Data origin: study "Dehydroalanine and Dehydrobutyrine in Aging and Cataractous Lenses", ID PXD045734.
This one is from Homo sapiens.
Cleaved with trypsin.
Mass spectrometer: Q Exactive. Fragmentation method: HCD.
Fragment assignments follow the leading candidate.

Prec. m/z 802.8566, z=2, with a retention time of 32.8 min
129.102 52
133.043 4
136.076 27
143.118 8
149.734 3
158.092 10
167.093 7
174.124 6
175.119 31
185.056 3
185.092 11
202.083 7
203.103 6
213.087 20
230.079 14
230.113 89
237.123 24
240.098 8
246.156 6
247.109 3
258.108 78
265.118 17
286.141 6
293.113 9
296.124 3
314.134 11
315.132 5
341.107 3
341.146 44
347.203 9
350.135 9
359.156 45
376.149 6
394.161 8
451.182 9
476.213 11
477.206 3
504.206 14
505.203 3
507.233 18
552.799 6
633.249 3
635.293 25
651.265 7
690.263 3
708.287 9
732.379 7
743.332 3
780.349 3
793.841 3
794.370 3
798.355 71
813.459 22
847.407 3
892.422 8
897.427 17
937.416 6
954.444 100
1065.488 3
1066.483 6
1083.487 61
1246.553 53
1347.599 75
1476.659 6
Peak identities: {"C(cam) immonium": 133.04, "Y immonium": 136.08, "y1-17": 158.09, "y1": 175.12, "a2": 230.11, "internal-TY-28": 237.12, "b2-18": 240.10, "y2": 246.16, "internal-TY-18": 247.11, "b2": 258.11, "internal-TY": 265.12, "internal-EGV": 286.14, "internal-YE": 293.11, "b3-18": 341.15, "y3": 347.20, "internal-YEG": 350.14, "b3": 359.16, "internal-ETY-18": 376.15, "internal-ETY": 394.16, "internal-TYEG": 451.18, "b4-18": 504.21, "y4": 507.23, "b5-18": 633.25, "y5": 635.29, "b5": 651.27, "b6": 708.29, "y6-18": 780.35, "prec-18^2": 793.84, "y6": 798.36, "y7": 897.43, "y8-17": 937.42, "y8": 954.44, "y9": 1083.49, "y10": 1246.55, "y11": 1347.60}
Top hit: [Carbamidomethyl]-AETYEGVYQC[Carbamidomethyl]TAR, 0.60 or AE[Carbamidomethyl]TYEGVYQC[Carbamidomethyl]TAR, 0.10
Too few site-determining ions to place the modification firmly.
Measured neutral mass: 1603.699 Da